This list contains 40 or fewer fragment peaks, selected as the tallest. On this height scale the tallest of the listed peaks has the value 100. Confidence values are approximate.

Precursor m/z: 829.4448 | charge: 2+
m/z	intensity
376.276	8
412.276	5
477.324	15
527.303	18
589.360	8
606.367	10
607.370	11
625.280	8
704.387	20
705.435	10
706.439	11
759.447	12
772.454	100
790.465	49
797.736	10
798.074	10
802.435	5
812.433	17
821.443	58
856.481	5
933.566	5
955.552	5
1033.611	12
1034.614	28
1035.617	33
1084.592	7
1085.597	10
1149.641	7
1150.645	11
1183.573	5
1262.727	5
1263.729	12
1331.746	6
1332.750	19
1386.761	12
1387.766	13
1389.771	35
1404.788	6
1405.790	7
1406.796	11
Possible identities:
1) (tmt)-S(ph)IDTNIVETK(tmt)	0.90
Mods: a TMT 6/10/11-plex tag on the N-terminus, phosphorylation on S1 and a TMT 6/10/11-plex tag on K10
Error: +0.6 ppm
Intensity explained: 14%
Cleavages seen: 5 of 9
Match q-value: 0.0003
From protein: Uncharacterized protein (PF3D7_1117900, Q8III9)
Residues: 1414-1423
Measured neutral mass: 1656.875 Da
Order not fixed by the main ion series: S1-D3, T4-I6
Assignments: 376.276 = y1+; 412.276 = b2-H3PO4+; 477.324 = y2+; 527.303 = b3-H3PO4+; 606.367 = y3+; 625.280 = b3+; 705.435 = y4+; 1033.611 = y7+

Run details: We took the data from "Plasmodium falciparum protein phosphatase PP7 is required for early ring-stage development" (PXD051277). Origin (species): Plasmodium falciparum 3D7. Experimental condition: strain: 3D7 DiCre PP7-HA:loxP; material: schizonts (saponin-lysed parasite pellet); medium: RPMI 1640 with Albumax II in human erythrocytes; extract: SMOAC phosphopeptide enrichment, basic reversed-phase fractionation; tmt channels: vehicle (DMSO) vs rapamycin-induced PP7 disruption, 5 each; fraction: fraction 4. Peptides were produced with trypsin as the protease. Fragmentation was carried out by CID, with Orbitrap Eclipse as the instrument.